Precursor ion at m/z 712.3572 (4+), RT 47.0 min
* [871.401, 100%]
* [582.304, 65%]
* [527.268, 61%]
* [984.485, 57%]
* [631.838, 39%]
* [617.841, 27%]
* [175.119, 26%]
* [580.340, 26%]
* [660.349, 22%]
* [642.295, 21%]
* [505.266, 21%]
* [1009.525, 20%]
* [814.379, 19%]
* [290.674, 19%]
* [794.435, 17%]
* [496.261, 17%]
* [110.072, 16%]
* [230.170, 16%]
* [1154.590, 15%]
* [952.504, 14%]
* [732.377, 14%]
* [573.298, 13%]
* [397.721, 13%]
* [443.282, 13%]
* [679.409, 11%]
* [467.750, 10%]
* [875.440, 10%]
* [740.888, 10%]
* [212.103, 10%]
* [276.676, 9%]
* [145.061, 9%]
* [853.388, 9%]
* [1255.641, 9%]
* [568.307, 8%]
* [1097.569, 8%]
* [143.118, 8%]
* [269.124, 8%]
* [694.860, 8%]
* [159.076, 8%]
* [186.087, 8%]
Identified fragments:
- 175.119: y1
- 527.268: y5
- 642.295: y6
- 814.379: y8
- 871.401: y9
- 984.485: y10
- 1097.569: y11
- 1154.590: y12
- 1255.641: y13
- 443.282: b3
- 580.340: b4
- 290.674: b4²⁺
- 679.409: b5
- 794.435: b6
- 397.721: b6²⁺
- 952.504: b8
- 1009.525: b9
- 505.266: b9²⁺
- 582.304: b11²⁺
- 631.838: b12²⁺
- 660.349: b13²⁺
- 732.377: b15²⁺
- 875.440: b18²⁺
- 853.388: y9-H2O
- 467.750: b8-H2O²⁺
- 496.261: b9-H2O²⁺
- 573.298: b11-H2O²⁺
- 694.860: b14-H2O²⁺
- 145.061: int(GS)
- 159.076: int(GT)
- 186.087: int(GQ)
- 212.103: int(GPG)
- 110.072: H immonium
- 230.170: whole tag
Peptide: (tmt)-GVGHVDGTGPGVGSGQTGILGTADGTGHR 99%
Calculated monoisotopic mass: 2845.4270 Da; Error: -9.6 ppm; Intensity explained: 91%; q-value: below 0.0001; Precursor neutral mass: 2845.400 Da; Residues whose order the peaks leave open: G1-G3, G7-T8, P10-G11, S14-G15, T22-A23, G25-H28

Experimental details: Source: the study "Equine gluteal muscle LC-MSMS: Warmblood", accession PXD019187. Sample species: Equus caballus. Sample conditions: strain: Warmblood; material: gluteus medius muscle; mixed groups: myofibrillar myopathy and control horses in one TMT10 set; extract: RIPA buffer protein extract, tryptic peptides. The proteins had been digested by trypsin. Instrument for these spectra: Q Exactive HF.